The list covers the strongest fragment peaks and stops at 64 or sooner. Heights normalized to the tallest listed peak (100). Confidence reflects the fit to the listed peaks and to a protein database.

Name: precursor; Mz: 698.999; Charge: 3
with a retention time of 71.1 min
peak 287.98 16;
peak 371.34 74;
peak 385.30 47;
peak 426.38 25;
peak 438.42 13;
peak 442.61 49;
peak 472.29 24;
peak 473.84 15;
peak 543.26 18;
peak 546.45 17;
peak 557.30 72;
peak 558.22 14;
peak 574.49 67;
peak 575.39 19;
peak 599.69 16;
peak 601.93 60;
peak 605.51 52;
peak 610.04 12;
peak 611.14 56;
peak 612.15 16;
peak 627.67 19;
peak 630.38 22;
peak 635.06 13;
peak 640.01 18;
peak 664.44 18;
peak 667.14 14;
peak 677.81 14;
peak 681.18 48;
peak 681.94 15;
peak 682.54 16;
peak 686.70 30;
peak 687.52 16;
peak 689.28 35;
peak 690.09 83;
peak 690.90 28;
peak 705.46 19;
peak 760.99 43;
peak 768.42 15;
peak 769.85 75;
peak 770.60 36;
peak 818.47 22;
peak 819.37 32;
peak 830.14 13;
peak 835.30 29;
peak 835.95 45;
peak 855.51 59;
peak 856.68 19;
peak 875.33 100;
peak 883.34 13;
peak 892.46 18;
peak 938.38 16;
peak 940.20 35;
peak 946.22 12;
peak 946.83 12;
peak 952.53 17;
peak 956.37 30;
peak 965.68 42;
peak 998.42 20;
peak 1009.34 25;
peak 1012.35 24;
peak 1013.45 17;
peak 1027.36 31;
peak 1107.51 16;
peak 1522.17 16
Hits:
1. AQIIMFPGGFSAGDEPDGSAK - good
Modifications: none
Molecular formula: C92H139N23O31S
Calculated mass: 2093.9728 Da
Matched intensity: 32%
Cleavages seen: 7 of 20
Ions assigned: 574.49 y6 | 818.47 y8 | 875.33 y9 | 438.42 y9++ | 946.22 y10 | 473.84 y10++ | 769.85 y16++ | 835.30 y17++ | 1012.35 y20++ | 426.38 b4 | 557.30 b5 | 611.14 b12++ | 601.93 b12-H2O++ | 630.38 b13-H2O++ | 287.98 y6++ or y3-NH3 | 558.22 b5 isotope

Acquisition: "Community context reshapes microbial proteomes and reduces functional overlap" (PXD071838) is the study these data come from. The proteins were cleaved with trypsin. The technique used to fragment the peptides was CID. Fragment tolerance: 0.5 m/z.